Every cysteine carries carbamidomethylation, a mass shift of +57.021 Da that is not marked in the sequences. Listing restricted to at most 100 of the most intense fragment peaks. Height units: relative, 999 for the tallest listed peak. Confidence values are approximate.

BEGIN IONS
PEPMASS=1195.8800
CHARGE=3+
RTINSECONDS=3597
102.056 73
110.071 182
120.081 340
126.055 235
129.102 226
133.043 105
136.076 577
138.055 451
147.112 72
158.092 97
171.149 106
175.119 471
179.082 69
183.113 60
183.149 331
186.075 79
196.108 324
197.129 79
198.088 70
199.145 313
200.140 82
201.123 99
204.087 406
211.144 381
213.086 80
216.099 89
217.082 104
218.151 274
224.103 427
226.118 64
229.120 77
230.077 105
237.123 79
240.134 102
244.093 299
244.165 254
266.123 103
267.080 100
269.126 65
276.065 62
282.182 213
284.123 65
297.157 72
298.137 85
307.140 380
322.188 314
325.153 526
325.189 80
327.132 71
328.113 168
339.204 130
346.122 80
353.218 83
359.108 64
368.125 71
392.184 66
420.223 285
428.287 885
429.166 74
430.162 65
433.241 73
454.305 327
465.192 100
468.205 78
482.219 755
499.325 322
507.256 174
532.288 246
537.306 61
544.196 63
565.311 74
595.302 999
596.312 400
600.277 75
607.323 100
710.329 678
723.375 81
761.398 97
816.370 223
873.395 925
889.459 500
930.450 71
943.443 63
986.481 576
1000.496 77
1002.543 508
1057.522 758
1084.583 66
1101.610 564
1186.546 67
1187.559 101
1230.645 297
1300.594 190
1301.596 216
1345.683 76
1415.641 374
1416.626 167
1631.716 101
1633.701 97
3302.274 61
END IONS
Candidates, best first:
* NAVLSIHQLIENADACFCIDN(+0.98)EALYDICFR: 0.30
* N(+0.98)AVLSIHQLIENADACFCIDNEALYDICFR: 0.30
* NAVLSIHQLIEN(+0.98)ADACFCIDNEALYDICFR: 0.15
* NAVLSIHQ(+0.98)LIENADACFCIDNEALYDICFR: 0.10
These differ only in where the modification sits.
Taxon: Homo sapiens; Measured neutral mass: 3584.618 Da
Labelled peaks, taking the likeliest candidate: 175.12 y1; 322.19 y2; 482.22 y3; 595.30 y4; 710.33 y5; 873.40 y6; 986.48 y7; 1057.52 y8; 1186.55 y9; 1301.60 y10; 1416.63 y11; 1300.59 b23++; 465.19 y3-NH3; 158.09 a2; 392.18 int. LYD; 102.06 immonium E; 110.07 immonium H; 120.08 immonium F; 133.04 immonium C(cam); 136.08 immonium Y

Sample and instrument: This one is from Homo sapiens. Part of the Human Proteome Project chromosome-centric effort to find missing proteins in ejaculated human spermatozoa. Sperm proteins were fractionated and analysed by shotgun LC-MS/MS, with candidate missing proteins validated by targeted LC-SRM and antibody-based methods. Frag. method: HCD.